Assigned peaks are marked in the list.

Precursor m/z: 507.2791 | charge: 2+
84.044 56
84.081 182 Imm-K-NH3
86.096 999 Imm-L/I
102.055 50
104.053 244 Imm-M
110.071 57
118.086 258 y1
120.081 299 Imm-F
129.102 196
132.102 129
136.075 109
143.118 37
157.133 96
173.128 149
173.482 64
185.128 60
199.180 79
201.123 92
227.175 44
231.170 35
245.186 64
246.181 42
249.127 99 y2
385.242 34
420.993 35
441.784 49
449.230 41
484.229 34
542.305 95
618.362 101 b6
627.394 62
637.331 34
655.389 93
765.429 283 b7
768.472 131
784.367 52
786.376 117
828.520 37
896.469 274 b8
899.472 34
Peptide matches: {"KLGTAFFMV": "90%"}
Modifications: none; Elemental formula: C49H76N10O11S; Calculated monoisotopic mass: 1012.5416 Da; Precursor error: +2.0 ppm; Explained intensity: 55%; Backbone bonds with an ion: 3 of 8; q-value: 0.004; Source protein: Proton-coupled zinc antiporter SLC30A5 (SLC30A5, Q8TAD4); Location: 67-75; Taxon: Homo sapiens; Measured neutral mass: 1012.544 Da

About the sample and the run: Sample: Homo sapiens. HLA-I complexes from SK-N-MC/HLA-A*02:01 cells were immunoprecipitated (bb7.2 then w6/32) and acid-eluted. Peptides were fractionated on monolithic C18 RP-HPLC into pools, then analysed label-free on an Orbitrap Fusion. The sample: run type: fraction series; strain: SK-N-MC expressing HLA-A*02:01; material: cells; health: Ewing sarcoma; treatment: interferon gamma; dose: 100 IU/mL; time: 24 h; extract: HLA class I peptides (bb7.2 immunoprecipitation); fraction: 5. No protease was added before measurement. Fragmentation: HCD; instrument: Orbitrap Fusion.